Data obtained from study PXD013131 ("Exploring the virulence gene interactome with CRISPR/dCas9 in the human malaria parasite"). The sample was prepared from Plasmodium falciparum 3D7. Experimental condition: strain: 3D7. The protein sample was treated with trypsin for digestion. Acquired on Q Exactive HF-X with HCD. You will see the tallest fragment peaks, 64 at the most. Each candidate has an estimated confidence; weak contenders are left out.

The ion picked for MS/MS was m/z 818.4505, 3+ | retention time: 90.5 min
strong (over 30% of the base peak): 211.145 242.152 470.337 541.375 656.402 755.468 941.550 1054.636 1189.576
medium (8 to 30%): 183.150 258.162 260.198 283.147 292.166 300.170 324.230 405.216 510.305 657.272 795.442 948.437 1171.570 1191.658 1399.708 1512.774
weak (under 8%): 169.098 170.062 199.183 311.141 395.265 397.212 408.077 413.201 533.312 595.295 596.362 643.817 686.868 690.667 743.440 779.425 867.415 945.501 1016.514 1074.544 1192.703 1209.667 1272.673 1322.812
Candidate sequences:
- LQYKPLSDEDPLLWVDAPLIK - 99%
Mods: none
Chemical formula: C116H181N25O33
Monoisotopic mass: 2452.3254 Da
Mass error: +1.8 ppm
Bonds covered: 15 of 20
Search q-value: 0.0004
Organism: Plasmodium falciparum
Neutral mass: 2452.330 Da
Stretches of unproven order: L1-Q2, P5-L6, S7-D8, P18-L19, I20-K21
Marked peaks:
* 260.198 = y2
* 470.337 = y4
* 541.375 = y5
* 656.402 = y6
* 755.468 = y7
* 941.550 = y8
* 1054.636 = y9
* 242.152 = b2
* 405.216 = b3
* 533.312 = b4
* 743.440 = b6
* 945.501 = b8
* 1074.544 = b9
* 1189.576 = b10
* 595.295 = b10²⁺
* 643.817 = b11²⁺
* 1399.708 = b12
* 1171.570 = b10-H2O
* 169.098 = int(AP)
* 183.150 = int(PL-CO)
* 211.145 = int(PL)
* 292.166 = int(YK)
* 300.170 = int(LW)
* 324.230 = int(PLL)
* 395.265 = int(APLI)
* 397.212 = int(DAPL)
* 657.272 = int(PLSDED)